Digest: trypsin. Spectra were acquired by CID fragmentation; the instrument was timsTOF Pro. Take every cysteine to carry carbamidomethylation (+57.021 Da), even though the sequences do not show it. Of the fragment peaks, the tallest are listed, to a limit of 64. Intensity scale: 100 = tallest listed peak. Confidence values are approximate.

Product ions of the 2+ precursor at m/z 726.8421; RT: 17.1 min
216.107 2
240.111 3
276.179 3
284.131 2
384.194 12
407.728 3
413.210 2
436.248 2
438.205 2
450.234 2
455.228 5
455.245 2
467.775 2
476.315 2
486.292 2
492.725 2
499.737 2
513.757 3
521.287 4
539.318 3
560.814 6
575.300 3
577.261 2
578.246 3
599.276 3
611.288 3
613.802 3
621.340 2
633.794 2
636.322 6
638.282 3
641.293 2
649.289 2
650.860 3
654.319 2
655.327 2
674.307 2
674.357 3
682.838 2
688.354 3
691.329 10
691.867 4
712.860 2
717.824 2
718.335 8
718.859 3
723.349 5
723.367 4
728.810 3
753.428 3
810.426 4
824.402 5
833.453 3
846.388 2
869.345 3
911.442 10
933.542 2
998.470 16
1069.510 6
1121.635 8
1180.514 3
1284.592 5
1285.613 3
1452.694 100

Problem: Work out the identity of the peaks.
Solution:
b(4): 384.194
b(5)-NH3: 438.205
y(4): 450.234
b(5): 455.228
y(9)^2: 499.737
y(11)^2: 599.276
b(7)-H2O: 611.288
y(12)-H2O^2: 633.794
y(5): 636.322
y(13)^2: 691.329
precursor-H2O^2: 717.824
precursor-NH3^2: 718.335
y(6): 723.349
y(7): 824.402
y(8): 911.442
y(9): 998.470
y(10): 1069.510
y(11)-NH3: 1180.514
y(12): 1284.592
precursor: 1452.694

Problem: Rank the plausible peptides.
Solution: APSQASSTSWSSTR (near certain, 99%)

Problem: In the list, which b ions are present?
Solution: b4 and b5.

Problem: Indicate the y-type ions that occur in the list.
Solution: y4, y5, y6, y7, y8, y9, y10, y11, y12 and y13.

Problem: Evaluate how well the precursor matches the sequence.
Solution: Error +3.8 ppm vs. calculated m/z 726.8393.